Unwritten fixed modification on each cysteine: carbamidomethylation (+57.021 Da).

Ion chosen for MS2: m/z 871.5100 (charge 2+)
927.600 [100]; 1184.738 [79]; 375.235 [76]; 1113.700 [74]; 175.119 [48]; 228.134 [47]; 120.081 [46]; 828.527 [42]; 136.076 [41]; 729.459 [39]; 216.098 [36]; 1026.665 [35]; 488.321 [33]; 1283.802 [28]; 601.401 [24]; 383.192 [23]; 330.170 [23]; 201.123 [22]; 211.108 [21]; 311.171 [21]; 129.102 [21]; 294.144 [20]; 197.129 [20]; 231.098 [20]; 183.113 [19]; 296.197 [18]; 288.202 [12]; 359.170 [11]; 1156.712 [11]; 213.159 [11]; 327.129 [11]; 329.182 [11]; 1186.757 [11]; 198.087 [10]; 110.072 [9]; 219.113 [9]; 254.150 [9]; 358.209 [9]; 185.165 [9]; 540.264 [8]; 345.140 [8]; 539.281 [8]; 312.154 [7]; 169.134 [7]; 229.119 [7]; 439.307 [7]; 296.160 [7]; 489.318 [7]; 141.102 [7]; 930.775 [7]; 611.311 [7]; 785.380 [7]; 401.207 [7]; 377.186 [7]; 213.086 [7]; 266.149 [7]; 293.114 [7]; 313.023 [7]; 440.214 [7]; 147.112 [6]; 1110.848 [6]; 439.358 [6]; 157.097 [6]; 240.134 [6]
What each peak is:
  175.119 y1
  183.113 internal LS-H2O
  198.087 internal NT-H2O
  201.123 internal LS
  211.108 b2-NH3
  213.086 internal TE-H2O
  216.098 internal NT
  228.134 b2
  229.119 internal EV
  231.098 internal TE
  288.202 y2
  311.171 b3-H2O
  312.154 b3-NH3
  327.129 internal NTE-H2O
  329.182 b3
  345.140 internal NTE
  358.209 y3-NH3
  375.235 y3
  440.214 b4-H2O
  488.321 y4
  539.281 b5-H2O
  540.264 b5-NH3
  601.401 y5
  729.459 y6
  828.527 y7
  927.600 y8
  1026.665 y9
  1113.700 y10
  1184.738 y11
  1283.802 y12
Matches:
- LNTEVASVVVQLLSIR at M+1 - 90%
PTMs: none
Molecular formula: C77H137N21O24
Calculated mass: 1740.0145 Da
Matched intensity: 68%
Bonds covered: 14 of 15
From protein: Insulin receptor substrate 4 (IRS4, O14654)
Observed mass: 1741.005 Da (M+1 peak)
Residues whose order the peaks leave open: L1-N2

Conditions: Sample from Homo sapiens. Digestion: trypsin. Fragmentation used: HCD.